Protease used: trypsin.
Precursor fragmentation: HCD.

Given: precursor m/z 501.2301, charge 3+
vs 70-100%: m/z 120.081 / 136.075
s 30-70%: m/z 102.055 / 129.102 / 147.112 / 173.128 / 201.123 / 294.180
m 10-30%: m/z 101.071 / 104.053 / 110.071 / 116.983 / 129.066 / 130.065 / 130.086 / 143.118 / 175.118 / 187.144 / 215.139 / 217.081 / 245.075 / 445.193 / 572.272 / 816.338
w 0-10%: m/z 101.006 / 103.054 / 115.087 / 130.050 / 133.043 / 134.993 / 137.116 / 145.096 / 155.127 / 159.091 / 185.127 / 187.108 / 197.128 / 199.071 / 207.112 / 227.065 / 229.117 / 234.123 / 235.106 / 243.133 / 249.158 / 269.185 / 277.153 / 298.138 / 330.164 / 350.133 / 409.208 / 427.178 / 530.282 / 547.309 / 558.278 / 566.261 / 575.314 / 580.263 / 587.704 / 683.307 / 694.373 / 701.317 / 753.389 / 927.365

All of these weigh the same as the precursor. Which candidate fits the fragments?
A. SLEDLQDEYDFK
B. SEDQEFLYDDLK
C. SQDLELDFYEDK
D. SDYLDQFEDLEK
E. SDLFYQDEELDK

Which one? A, SLEDLQDEYDFK. Matched b and y ions stand at 10 for A, 2 for B, 3 for C, 1 for D and 1 for E.

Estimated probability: 99%
Peak identities: 147.112 [y1], 294.180 [y2], 409.208 [y3], 572.272 [y4], 701.317 [y5], 816.338 [y6], 201.123 [b2], 330.164 [b3], 445.193 [b4], 558.278 [b5], 129.102 [y1-H2O], 130.086 [y1-NH3], 277.153 [y2-NH3], 683.307 [y5-H2O], 927.365 [y7-NH3], 427.178 [b4-H2O], 173.128 [a2], 530.282 [a5], 215.139 [internal LE-CO], 217.081 [internal ED-CO], 227.065 [internal ED-H2O], 229.117 [internal DL], 243.133 [internal LE], 245.075 [internal ED], 101.071 [Q immonium], 102.055 [E immonium], 120.081 [F immonium], 136.075 [Y immonium]